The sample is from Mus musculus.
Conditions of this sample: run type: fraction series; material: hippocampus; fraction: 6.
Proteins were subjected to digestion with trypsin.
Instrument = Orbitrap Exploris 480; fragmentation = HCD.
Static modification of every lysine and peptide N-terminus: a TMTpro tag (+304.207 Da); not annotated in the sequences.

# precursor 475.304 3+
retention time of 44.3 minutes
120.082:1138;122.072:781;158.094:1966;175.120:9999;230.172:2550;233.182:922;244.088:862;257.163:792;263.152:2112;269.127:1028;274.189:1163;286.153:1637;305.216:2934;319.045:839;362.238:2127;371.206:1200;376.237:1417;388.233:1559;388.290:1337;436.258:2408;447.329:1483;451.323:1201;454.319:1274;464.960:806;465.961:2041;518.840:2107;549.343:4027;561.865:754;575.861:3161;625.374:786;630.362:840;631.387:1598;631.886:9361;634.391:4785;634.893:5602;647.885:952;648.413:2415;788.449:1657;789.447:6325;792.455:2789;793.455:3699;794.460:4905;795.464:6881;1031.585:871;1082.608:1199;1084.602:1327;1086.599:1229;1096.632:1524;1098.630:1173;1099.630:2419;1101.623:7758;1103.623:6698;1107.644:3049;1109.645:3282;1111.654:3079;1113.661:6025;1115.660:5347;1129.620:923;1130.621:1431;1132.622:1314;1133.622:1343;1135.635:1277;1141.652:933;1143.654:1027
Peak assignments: y1 +R (175.12) | y2 +V (274.19) | y3 +N (388.23) | y5 +LE (630.36) | b1 +G (362.24) | b3++ +KL (454.32) | b4++ +E (518.84) | b5++ +N (575.86) | y1-NH3 (158.09) | y2-NH3 (257.16) | y3-NH3 (371.21) | cleaved tag (305.22)
Putative peptide: GKLENVR
Probability correct: 0.99
Elemental formula: C50[13C]14H112N14[15N]4O17; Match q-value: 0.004; Protein match: Bridge-like lipid transfer protein family member 1 (Bltp1, A2AAE1); Taxon: Mus musculus; Measured neutral mass: 1422.890 Da; Stretches of unproven order: none